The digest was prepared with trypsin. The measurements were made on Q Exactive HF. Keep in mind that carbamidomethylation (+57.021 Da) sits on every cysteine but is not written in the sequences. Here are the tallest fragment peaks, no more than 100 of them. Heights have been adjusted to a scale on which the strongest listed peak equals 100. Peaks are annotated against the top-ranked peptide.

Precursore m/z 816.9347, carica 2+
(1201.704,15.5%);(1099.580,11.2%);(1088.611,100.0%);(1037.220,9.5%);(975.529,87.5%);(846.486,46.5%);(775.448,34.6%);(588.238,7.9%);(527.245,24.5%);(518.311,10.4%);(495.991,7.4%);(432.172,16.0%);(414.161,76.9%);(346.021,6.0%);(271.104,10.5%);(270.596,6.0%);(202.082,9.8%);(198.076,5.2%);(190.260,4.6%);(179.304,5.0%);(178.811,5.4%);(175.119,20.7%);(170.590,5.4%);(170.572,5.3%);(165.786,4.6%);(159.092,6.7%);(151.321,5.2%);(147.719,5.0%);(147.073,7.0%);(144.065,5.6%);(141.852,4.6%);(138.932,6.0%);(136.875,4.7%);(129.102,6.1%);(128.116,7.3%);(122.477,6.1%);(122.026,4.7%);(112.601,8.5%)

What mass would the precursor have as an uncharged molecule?
1631.855 Da, which is the difference m/z − 1.00728 multiplied by 2.

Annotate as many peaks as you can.
175.12 (y1 +R), 518.31 (y4 +VML), 775.45 (y7 +GSI), 846.49 (y8 +A), 975.53 (y9 +E), 1088.61 (y10 +I), 1201.70 (y11 +L), 144.07 (b1 +[+42.0106]-T), 432.17 (b4 +SNS), 414.16 (b4-H2O), 527.25 (b5-H2O), 202.08 (internal SN)

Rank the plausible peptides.
[+42.0106]-TSNSLIEAGSIVMLR
Reliability: high, 99%

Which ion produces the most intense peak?
You are looking at y10 at m/z 1088.611, which corresponds to the last 10 residues (IEAGSIVMLR), charge 1+.

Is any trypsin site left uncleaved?
None.

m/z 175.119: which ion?
m/z 175.119 is assigned as y1, that is, the last residue (R), charge 1+.

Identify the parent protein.
MIT domain-containing protein (A0A3Q0KEX9), residues 2 to 16.